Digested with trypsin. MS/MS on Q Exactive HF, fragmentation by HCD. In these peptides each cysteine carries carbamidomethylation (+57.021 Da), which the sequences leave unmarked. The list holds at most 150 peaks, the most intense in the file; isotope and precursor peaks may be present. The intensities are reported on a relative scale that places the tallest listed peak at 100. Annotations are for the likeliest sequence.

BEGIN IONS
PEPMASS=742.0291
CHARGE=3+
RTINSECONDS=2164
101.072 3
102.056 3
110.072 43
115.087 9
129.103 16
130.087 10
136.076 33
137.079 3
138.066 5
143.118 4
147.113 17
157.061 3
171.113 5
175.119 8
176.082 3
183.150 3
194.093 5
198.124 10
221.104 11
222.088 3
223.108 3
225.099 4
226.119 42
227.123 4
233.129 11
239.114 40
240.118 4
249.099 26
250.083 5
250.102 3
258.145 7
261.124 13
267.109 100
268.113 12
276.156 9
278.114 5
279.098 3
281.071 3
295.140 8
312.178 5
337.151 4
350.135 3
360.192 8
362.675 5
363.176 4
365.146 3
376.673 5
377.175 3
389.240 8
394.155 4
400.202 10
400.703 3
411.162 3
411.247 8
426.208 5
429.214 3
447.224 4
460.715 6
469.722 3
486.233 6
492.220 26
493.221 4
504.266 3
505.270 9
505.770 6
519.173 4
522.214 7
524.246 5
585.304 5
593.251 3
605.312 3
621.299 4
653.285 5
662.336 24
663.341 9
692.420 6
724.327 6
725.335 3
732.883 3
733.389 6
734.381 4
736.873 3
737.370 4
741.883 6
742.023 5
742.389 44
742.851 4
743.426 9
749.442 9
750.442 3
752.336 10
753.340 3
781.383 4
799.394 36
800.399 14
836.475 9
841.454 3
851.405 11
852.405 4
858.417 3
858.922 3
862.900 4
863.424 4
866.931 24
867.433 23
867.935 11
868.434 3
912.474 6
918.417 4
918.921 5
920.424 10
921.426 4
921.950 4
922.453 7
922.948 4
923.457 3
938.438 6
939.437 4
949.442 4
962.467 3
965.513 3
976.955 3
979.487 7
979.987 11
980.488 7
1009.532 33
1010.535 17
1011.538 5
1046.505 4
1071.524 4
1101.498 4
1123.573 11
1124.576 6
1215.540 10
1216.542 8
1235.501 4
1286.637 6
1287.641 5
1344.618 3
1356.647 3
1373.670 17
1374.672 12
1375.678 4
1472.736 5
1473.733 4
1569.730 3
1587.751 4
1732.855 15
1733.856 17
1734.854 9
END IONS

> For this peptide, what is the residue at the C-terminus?
It is lysine (K).

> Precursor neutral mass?
2223.065 Da, i.e. (m/z − 1.00728) × 3.

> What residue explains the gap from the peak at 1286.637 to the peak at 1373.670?
Gap 87.033: serine (S), residue mass 87.032.

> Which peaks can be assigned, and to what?
y1 147.113, y2 276.156, y3 389.240, y4 504.266, y5 605.312, y6 662.336, y7 799.394, y7++ 400.202, y8 912.474, y9 1009.532, y9++ 505.270, y10 1123.573, y11 1286.637, y12 1373.670, y13 1472.736, y13++ 736.873, y15 1732.855, y15++ 866.931, y17++ 979.487, b2 267.109, b4 492.220, b5++ 295.140, b6 752.336, b6++ 376.673, b7 851.405, b7++ 426.208, b8 938.438, b8++ 469.722, b9 1101.498, b10 1215.540, b16++ 918.417, y1-H2O 129.103, y1-NH3 130.087, y2-H2O 258.145, y7-H2O 781.383, y12-NH3 1356.647, y15-NH3++ 858.417, y16-H2O++ 921.950, y16-NH3++ 922.453, b2-H2O 249.099, b8-H2O 920.424, b8-H2O++ 460.715, a2 239.114, prec+++ 742.023, int(PQ-CO) 198.124, int(PQ) 226.119, int(PY-CO) 233.129, int(PY) 261.124, int(YN) 278.114, int(PYV) 360.192, int(SYN) 365.146, int(HGTD) 411.162, int(PYVS) 447.224, int(PQPY) 486.233, int(PQPYV) 585.304, int(PIHGTD) 621.299, int(PYVSYN) 724.327, Q immonium 101.072, E immonium 102.056, H immonium 110.072, Y immonium 136.076, Y immonium M+1 137.079, int(PQ) M+1 227.123, a2 M+1 240.118, b2-H2O M+1 250.102, b2 M+1 268.113, b6++ M+1 377.175, y7++ M+1 400.703, b4 M+1 493.221, y9++ M+1 505.770, y6 M+1 663.341, int(PYVSYN) M+1 725.335, y13++ M+1 737.370, b6 M+1 753.340, y7 M+1 800.399, b7 M+1 852.405, y15-NH3++ M+1 858.922, y15++ M+1 867.433, y15++ M+2 867.935, y15++ M+3 868.434, b16++ M+1 918.921, b8-H2O M+1 921.426, y16-NH3++ M+1 922.948, y16-NH3++ M+2 923.457, b8 M+1 939.437, y17++ M+1 979.987, y17++ M+2 980.488, y9 M+1 1010.535, y9 M+2 1011.538, y10 M+1 1124.576, b10 M+1 1216.542, y11 M+1 1287.641, y12 M+1 1374.672, y12 M+2 1375.678, y13 M+1 1473.733, y15 M+1 1733.856, y15 M+2 1734.854

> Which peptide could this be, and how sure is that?
HEPQPYVSYNPIHGTDIEK
P(correct): 99%
Not ruled out: -

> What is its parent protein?
Uncharacterized protein LOC116306451 (LOC116306451, A0A6P8J2T4, Actinia tenebrosa), residues 27 to 45.

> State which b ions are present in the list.
b2, b4, b5, b6, b7, b8, b9, b10 and b16.

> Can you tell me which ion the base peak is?
The ion at m/z 267.109 is b2, corresponding to the first 2 residues (HE), charge 1+.

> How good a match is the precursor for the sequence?
Theory gives m/z 742.0272; the error is then +2.6 ppm.